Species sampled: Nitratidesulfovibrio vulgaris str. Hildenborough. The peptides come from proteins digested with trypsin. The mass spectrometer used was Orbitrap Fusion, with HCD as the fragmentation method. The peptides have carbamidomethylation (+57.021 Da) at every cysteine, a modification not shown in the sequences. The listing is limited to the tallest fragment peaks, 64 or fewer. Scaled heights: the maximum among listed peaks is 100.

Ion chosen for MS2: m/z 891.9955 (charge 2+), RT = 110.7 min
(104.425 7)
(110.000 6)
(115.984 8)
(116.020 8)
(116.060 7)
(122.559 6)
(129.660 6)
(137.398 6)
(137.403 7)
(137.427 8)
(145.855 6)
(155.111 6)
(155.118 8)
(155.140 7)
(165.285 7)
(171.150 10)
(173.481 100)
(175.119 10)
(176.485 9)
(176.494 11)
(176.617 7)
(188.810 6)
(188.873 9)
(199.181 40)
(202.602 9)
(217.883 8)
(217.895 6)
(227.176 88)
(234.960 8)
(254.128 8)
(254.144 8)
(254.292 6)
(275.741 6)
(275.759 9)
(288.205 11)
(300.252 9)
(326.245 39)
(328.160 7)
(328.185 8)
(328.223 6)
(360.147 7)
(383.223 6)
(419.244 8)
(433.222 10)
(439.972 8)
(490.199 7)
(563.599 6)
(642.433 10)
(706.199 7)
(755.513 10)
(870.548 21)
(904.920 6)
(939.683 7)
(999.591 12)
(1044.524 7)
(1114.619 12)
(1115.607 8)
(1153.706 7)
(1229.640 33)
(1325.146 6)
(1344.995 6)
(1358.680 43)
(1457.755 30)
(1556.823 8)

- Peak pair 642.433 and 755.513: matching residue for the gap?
  Observed difference: 113.080. Matching residue: leucine or isoleucine (L/I). Residue mass: 113.084.

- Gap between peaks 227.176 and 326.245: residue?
  Taking the difference yields 99.069, in agreement with valine (V), residue mass 99.068.

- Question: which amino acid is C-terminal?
  It is arginine (R).

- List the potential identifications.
  ILVVEDDEDILQLLR (99%)

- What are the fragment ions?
  175.119 (y1+ +R), 288.205 (y2+ +L), 642.433 (y5+ +LQL), 755.513 (y6+ +I), 870.548 (y7+ +D), 999.591 (y8+ +E), 1114.619 (y9+ +D), 1229.640 (y10+ +D), 1358.680 (y11+ +E), 1457.755 (y12+ +V), 1556.823 (y13+ +V), 227.176 (b2+ +IL), 326.245 (b3+ +V), 199.181 (a2+)